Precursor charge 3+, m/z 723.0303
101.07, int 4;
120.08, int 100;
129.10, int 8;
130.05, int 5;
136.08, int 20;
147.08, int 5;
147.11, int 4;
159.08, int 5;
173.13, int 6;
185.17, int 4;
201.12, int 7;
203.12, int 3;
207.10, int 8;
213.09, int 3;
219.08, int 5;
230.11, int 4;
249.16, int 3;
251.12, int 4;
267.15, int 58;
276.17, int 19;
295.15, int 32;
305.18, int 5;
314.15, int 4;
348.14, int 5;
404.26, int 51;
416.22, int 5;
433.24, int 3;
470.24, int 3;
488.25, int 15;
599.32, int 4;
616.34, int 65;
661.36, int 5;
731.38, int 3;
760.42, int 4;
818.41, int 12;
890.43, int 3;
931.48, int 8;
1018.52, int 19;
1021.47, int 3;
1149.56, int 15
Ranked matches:
1) QKQEC(+57.02)LYIGDTAVDIQTGK [90%]
Chemical formula: C92H151N25O33S; Precursor error: +2.9 ppm; Share of listed intensity explained: 13%; Backbone bonds with an ion: 5 of 18; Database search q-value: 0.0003; Measured neutral mass: 2166.069 Da
Fragment ions: 147.11 = y1+ +K; 305.18 = y3+ +TG; 433.24 = y4+ +Q; 661.36 = y6+ +DI; 760.42 = y7+ +V; 129.10 = y1-H2O+; 416.22 = y4-NH3+; 818.41 = y15-H2O++; 101.07 = a1+; 136.08 = Imm-Y
Probable co-eluting peptide: FFMSLSDPDTRK, charge 2, m/z 722.35; its peaks: 295.15 = b2+; 404.26 = y3+; 616.34 = y5+; 931.48 = y8+; 1018.52 = y9+; 1149.56 = y10+

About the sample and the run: The sample: material: cell pellet. Digestion: trypsin. The measurements were made on Q Exactive.